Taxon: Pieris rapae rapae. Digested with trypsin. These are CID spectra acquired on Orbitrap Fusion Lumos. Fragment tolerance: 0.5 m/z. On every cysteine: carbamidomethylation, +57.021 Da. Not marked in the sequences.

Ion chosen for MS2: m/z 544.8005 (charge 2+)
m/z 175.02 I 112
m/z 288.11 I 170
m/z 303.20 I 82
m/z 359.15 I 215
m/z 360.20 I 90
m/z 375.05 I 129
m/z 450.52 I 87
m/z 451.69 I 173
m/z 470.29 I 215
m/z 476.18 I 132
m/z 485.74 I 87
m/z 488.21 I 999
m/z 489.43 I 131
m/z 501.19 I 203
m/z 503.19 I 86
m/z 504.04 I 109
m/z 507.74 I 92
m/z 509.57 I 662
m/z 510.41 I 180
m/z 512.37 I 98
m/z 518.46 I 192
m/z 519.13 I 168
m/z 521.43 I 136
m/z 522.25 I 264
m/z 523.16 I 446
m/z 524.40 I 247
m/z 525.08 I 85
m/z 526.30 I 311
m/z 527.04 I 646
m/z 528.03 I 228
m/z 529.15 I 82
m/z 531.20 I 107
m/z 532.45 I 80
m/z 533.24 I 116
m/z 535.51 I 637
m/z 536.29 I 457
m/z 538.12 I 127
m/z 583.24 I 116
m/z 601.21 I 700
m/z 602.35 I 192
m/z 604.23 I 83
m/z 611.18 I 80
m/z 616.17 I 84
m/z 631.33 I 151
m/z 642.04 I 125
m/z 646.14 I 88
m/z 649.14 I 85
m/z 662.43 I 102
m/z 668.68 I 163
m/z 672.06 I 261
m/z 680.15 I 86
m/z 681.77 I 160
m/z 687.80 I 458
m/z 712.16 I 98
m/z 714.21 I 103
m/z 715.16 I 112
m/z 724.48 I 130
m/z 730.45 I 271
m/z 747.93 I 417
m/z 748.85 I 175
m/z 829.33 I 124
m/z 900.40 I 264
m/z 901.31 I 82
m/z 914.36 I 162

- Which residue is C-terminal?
  R, that is, arginine.

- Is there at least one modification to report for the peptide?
  Modifications to report: none.

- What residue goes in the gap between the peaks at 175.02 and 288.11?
  The gap is 113.09, which matches leucine or isoleucine (L/I), residue mass 113.08.

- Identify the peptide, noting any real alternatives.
  #1 STADLIEAIR [confident, 99%]

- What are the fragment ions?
  175.02 (y1) | 288.11 (y2) | 359.15 (y3) | 375.05 (b4) | 488.21 (y4) | 501.19 (y9++) | 535.51 (prec-H2O++) | 583.24 (b6-H2O or y5-H2O) | 601.21 (y5 or b6) | 829.33 (y7) | 900.40 (y8) | 901.31 (y8 iso1) | 914.36 (b9)

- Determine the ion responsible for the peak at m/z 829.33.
  m/z 829.33, ion y7, the last 7 residues (DLIEAIR), charge 1+.

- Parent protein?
  Peptidase S1 domain-containing protein (PIBRA_LOCUS1450, A0A9P0X1R6, Pieris brassicae), residues 284 to 293 (not unique: other genes encoding it, 1).